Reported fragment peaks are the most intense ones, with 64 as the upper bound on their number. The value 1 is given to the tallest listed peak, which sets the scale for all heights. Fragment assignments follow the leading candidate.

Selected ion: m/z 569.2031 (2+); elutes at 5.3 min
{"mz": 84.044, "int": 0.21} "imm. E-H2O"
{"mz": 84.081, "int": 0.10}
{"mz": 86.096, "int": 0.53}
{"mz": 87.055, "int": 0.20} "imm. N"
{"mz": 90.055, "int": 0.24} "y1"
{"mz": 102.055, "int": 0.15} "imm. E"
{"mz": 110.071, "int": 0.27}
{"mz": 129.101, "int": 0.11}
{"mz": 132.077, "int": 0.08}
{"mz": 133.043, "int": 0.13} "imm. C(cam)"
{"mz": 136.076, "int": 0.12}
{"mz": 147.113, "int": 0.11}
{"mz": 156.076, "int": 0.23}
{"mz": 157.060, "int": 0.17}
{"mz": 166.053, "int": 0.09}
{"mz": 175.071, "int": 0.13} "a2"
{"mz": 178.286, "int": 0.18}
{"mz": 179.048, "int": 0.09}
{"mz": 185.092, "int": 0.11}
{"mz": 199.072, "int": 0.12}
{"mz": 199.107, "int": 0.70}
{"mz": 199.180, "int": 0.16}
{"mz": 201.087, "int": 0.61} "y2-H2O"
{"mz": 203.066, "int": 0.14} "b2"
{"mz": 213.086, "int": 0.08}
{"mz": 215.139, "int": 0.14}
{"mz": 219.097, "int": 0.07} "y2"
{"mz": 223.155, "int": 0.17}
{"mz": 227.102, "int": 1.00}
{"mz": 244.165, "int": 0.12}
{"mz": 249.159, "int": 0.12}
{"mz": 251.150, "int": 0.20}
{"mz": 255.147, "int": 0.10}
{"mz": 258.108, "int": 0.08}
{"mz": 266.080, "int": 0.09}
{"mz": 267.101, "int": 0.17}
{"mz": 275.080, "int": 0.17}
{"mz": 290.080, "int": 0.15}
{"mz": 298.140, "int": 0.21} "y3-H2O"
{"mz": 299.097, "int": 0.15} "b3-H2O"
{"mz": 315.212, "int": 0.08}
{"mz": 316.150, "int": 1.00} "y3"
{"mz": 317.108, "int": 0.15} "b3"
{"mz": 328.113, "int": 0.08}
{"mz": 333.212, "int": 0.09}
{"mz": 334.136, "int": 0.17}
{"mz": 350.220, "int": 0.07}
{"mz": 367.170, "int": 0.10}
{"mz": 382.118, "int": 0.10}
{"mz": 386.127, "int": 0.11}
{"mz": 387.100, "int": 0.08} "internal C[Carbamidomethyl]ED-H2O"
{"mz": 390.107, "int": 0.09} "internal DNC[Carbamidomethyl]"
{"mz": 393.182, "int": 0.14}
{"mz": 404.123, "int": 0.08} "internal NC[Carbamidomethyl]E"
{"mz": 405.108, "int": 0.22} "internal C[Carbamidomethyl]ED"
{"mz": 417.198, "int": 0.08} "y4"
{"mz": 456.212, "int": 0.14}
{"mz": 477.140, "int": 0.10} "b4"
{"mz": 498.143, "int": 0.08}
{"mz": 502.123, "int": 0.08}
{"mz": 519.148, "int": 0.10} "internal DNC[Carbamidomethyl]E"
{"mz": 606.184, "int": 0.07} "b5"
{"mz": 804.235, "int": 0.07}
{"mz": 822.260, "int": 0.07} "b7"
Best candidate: SDNC[Carbamidomethyl]EDTPEA, 99%
Chemical formula: C42H64N12O23S
Bonds covered: 8 of 9
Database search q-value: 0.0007
Organism: Homo sapiens
Neutral mass: 1136.392 Da

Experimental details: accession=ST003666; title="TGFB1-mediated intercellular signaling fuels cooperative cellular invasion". Sample: Homo sapiens. Recorded for this sample: material: conditioned medium; strain: leader subpopulation. Proteolysis: trypsin. The measurements used Thermo Orbitrap Fusion Lumos Tribrid as the mass spectrometer and HCD for fragmentation.